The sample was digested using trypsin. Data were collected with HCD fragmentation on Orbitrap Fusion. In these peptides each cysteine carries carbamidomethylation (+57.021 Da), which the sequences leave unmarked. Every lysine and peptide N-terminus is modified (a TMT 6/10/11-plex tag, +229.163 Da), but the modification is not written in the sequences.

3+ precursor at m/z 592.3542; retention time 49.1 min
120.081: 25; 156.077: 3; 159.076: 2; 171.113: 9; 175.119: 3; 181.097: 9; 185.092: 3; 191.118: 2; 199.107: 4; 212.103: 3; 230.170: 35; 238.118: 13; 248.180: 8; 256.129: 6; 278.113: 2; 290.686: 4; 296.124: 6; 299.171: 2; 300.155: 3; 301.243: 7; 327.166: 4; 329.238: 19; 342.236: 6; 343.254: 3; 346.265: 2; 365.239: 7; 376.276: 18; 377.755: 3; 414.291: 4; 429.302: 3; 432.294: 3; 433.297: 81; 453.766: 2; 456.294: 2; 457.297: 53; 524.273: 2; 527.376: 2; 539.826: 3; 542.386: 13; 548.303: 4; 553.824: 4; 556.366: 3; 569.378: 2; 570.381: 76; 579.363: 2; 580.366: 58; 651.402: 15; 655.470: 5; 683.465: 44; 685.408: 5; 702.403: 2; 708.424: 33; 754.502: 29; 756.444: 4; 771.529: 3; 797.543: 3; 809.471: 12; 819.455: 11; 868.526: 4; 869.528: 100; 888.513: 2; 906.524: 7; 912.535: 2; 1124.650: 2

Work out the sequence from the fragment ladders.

Charge 3+ and m/z 592.3542 put the neutral mass of the precursor at 1774.041 Da.

y ions, from the C-terminus, starting at water plus a proton (19.018):
y1 376.276: +357.258 = K(+229.16)
y2 433.297: +57.021 = G
y3 580.366: +147.069 = F
y4 651.402: +71.036 = A
y5 708.424: +57.022 = G
y6 809.471: +101.047 = T
y7 906.524: +97.053 = P
Difference between MH+ and the last y ion: 868.52 = unidentified residues

b ions: N-terminus first, starting mass one proton (1.007):
b1 329.238: +328.231 = V with the terminal +229.16
b2 457.297: +128.059 = Q
b3 570.381: +113.084 = L/I
b4 683.465: +113.084 = L/I
b5 754.502: +71.037 = A
b6 869.528: +115.026 = D
b? 1124.650: +255.122 = unidentified residues

For the matched peptide, VQLLADPTGAFGK, the calculated mass is 1774.039 Da. The steps do not tell L from I, so the letters chosen there are not shown by the ladders.

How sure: 0.99
Assigned peaks: 120.081 [imm(F)] | 159.076 [internal-TG] | 171.113 [internal-PT-CO] | 181.097 [internal-PT-H2O] | 199.107 [internal-PT] | 230.170 [tag ion] | 238.118 [internal-PTG-H2O] | 256.129 [internal-PTG] | 290.686 [y3(2+)] | 300.155 [internal-LAD] | 301.243 [a1] | 327.166 [internal-PTGA] | 329.238 [b1] | 376.276 [y1] | 429.302 [a2] | 433.297 [y2] | 453.766 [y7(2+)] | 457.297 [b2] | 542.386 [a3] | 570.381 [b3] | 580.366 [y3] | 651.402 [y4] | 655.470 [a4] | 683.465 [b4] | 708.424 [y5] | 754.502 [b5] | 809.471 [y6] | 869.528 [b6] | 888.513 [y7-H2O] | 906.524 [y7] | 1124.650 [b9]